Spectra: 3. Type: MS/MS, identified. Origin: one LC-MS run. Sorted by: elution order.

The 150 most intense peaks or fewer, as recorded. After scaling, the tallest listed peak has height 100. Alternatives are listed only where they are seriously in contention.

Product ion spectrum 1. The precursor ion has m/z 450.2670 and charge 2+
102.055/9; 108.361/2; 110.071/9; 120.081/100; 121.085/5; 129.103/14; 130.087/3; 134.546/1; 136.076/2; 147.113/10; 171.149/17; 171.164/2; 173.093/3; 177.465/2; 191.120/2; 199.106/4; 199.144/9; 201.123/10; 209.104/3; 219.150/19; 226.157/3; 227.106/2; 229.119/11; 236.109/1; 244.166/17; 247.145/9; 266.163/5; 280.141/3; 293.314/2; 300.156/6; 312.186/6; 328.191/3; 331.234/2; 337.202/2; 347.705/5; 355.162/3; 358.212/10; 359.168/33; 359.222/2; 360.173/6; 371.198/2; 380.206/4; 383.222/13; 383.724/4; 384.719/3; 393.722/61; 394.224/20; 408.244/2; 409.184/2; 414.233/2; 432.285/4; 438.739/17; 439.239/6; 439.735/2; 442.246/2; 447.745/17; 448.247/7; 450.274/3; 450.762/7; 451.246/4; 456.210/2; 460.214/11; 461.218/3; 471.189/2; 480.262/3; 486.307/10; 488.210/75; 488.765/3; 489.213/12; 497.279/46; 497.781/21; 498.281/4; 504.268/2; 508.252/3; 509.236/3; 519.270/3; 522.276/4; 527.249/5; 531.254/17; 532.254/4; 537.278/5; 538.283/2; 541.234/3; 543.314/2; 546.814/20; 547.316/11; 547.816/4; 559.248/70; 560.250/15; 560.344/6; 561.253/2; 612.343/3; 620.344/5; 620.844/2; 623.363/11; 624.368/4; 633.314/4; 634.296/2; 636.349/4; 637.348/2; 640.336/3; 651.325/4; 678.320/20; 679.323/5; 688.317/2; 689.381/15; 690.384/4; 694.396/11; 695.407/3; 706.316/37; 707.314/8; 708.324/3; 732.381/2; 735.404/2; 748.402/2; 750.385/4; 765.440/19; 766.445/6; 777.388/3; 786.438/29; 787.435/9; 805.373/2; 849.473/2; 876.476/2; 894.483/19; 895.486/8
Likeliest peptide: IPEQTALK
Conf.: highly likely, 90%
Explained peaks: E immonium at 102.055 | y1-H2O at 129.103 | y1-NH3 at 130.087 | y1 at 147.113 | a3 at 312.186 | y3 at 331.234 | y7-H2O++ at 384.719 | y7++ at 393.722 | y7++ iso1 at 394.224 | y4 at 432.285 | y5-NH3 at 543.314 | y5 at 560.344 | b6 at 640.336 | y6 at 689.381 | y6 iso1 at 690.384 | b7-H2O at 735.404 | y7 at 786.438 | y7 iso1 at 787.435
Probably mixed in: RSDEAFVVEAAHKNPK/4 at m/z 450.24, with y2 at 244.166 | y3 at 358.212 | b3 at 359.168 | y4 at 486.307 | b4 at 488.210 | b5 at 559.248 | y5 at 623.363 | b6 at 706.316 | y7 at 765.440 | y8 at 894.483

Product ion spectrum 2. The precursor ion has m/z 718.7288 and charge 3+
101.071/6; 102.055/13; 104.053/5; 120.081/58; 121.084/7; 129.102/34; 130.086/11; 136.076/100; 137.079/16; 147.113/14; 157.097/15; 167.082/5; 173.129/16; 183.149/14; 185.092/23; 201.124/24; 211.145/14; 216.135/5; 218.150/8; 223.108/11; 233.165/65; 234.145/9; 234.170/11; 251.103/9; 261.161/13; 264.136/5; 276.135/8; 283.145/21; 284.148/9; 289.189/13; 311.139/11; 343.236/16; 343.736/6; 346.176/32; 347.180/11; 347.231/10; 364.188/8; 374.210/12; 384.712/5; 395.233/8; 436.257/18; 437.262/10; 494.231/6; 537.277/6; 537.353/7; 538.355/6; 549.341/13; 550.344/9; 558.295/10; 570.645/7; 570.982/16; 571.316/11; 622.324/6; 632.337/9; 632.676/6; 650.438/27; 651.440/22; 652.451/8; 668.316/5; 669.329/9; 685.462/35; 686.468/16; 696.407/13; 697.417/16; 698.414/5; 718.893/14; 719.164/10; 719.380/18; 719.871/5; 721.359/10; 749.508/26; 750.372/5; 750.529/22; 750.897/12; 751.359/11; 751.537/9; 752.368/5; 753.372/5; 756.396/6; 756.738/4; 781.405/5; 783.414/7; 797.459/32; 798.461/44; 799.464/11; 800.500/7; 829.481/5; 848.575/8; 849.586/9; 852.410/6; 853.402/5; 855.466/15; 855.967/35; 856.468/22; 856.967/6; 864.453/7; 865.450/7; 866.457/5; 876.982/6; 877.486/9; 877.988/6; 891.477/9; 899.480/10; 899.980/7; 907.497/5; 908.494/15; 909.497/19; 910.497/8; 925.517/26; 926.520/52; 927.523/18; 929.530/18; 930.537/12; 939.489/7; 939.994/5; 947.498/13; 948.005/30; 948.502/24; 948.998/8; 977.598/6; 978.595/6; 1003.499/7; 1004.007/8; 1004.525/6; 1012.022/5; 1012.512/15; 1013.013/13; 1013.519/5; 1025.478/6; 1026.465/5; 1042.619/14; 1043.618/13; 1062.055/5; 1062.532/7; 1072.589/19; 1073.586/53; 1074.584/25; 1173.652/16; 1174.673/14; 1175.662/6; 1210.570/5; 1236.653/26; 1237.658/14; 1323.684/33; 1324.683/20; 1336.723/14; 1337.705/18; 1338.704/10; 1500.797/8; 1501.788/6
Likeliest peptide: FIPSPLYYMIEDPKISLK
Conf.: almost certain, 98%
Explained peaks: E immonium at 102.055 | M immonium at 104.053 | F immonium at 120.081 | F immonium iso1 at 121.084 | y1-H2O at 129.102 | y1-NH3 at 130.086 | Y immonium at 136.076 | Y immonium iso1 at 137.079 | y1 at 147.113 | a2 at 233.165 | a2 iso1 at 234.170 | b2 at 261.161 | y6++ at 343.236 | y6++ iso1 at 343.736 | y3 at 347.231 | int(PLY) at 374.210 | int(IPSP) at 395.233 | int(PSPLY) at 558.295 | int(PLYYM) at 668.316 | y6 at 685.462 | y6 iso1 at 686.468 | int(PSPLYY) at 721.359 | y14++ at 855.466 | y8 at 929.530 | y8 iso1 at 930.537 | b17++ at 1004.525 | y9 at 1042.619 | y9 iso1 at 1043.618 | y10 at 1173.652 | y11 at 1336.723
Probably mixed in: ISYFQTFLFAAK/2 at m/z 718.39, with b2 at 201.124 | y2 at 218.150 | y3 at 289.189 | b3 at 364.188 | y4 at 436.257 | y5 at 549.341 | y6 at 696.407 | y7 at 797.459 | y8 at 925.517 | y9 at 1072.589

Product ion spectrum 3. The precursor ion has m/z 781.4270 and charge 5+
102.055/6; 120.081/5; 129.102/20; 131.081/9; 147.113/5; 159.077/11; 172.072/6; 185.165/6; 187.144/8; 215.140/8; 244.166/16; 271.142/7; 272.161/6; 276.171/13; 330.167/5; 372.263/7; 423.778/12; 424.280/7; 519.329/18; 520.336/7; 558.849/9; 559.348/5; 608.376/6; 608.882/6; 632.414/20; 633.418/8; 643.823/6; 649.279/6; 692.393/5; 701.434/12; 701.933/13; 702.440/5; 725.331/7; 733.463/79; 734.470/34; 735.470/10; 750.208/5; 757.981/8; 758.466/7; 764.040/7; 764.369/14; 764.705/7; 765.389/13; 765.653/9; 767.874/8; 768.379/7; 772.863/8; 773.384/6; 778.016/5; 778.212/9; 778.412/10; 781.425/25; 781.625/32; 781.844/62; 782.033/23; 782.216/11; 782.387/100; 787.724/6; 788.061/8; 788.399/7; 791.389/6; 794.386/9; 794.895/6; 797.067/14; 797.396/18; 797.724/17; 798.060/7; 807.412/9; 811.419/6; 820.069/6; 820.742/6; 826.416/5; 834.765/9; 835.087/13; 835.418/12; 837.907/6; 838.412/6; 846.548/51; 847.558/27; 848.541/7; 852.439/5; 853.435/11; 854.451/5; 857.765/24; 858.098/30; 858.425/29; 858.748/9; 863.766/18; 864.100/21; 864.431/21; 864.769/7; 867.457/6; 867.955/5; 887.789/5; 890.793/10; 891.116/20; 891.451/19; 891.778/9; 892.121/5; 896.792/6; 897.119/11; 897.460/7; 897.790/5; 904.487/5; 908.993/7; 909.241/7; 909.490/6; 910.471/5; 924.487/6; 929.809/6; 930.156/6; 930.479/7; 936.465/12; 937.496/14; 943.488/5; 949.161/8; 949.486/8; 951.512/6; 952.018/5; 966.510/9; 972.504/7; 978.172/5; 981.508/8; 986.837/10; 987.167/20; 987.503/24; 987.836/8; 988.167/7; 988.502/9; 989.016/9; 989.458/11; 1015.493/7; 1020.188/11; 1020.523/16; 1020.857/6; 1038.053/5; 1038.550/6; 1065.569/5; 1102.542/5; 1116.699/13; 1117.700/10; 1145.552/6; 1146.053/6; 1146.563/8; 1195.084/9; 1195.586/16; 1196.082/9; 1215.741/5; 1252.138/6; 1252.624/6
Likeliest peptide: SALENGDKAEMAEKISKETGAEVISVVGNVITIFKPK
Conf.: almost certain, 99%
Explained peaks: E immonium at 102.055 | F immonium at 120.081 | y1-H2O at 129.102 | a2 at 131.081 | y1 at 147.113 | b2 at 159.077 | int(NG) at 172.072 | int(IT-CO) at 187.144 | int(IT) at 215.140 | y2 at 244.166 | int(VGN) at 271.142 | b3 at 272.161 | int(FK) at 276.171 | y3 at 372.263 | y7++ at 423.778 | y7++ iso1 at 424.280 | y4 at 519.329 | y4 iso1 at 520.336 | y10++ at 558.849 | y10++ iso1 at 559.348 | y11++ at 608.376 | y11++ iso1 at 608.882 | y5 at 632.414 | y5 iso1 at 633.418 | y13++ at 701.434 | y13++ iso1 at 701.933 | y13++ iso2 at 702.440 | y6 at 733.463 | y6 iso1 at 734.470 | y6 iso2 at 735.470 | y14++ at 757.981 | b22+++ at 764.040 | b22+++ iso1 at 764.369 | b22+++ iso2 at 764.705 | p-NH3^5 at 778.016 | p-NH3^5 iso1 at 778.212 | p-NH3^5 iso2 at 778.412 | p^5 at 781.425 | p^5 iso1 at 781.625 | b15++ at 794.386 | b23+++ at 797.067 | b23+++ iso1 at 797.396 | b23+++ iso2 at 797.724 | b23+++ iso3 at 798.060 | b24+++ at 834.765 | b16++ at 837.907 | b16++ iso1 at 838.412 | y7 at 846.548 | y7 iso1 at 847.558 | b25+++ at 863.766 | b25+++ iso1 at 864.100 | b25+++ iso2 at 864.431 | b25+++ iso3 at 864.769 | b26+++ at 896.792 | b26+++ iso1 at 897.119 | b26+++ iso2 at 897.460 | b26+++ iso3 at 897.790 | b27+++ at 929.809 | b29+++ at 986.837 | b29+++ iso1 at 987.167 | b29+++ iso2 at 987.503 | b29+++ iso3 at 987.836 | b10 at 1015.493 | y10 at 1116.699 | y10 iso1 at 1117.700 | b22++ at 1145.552 | b22++ iso1 at 1146.053 | b22++ iso2 at 1146.563 | b23++ at 1195.084 | b23++ iso1 at 1195.586 | b23++ iso2 at 1196.082 | y11 at 1215.741

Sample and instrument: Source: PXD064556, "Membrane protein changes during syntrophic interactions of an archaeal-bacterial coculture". The study's record names Nitratidesulfovibrio vulgaris str. Hildenborough and Methanococcus maripaludis S2. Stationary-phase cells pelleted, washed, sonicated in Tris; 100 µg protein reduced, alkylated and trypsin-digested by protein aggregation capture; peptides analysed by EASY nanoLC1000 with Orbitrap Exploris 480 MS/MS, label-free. The sample: treatment: monoculture; material: whole cells; medium: CCMA medium, anaerobic, 37 °C; time: stationary phase. Proteolysis: trypsin. The mass spectrometer used was Orbitrap Exploris 480, with HCD as the fragmentation method.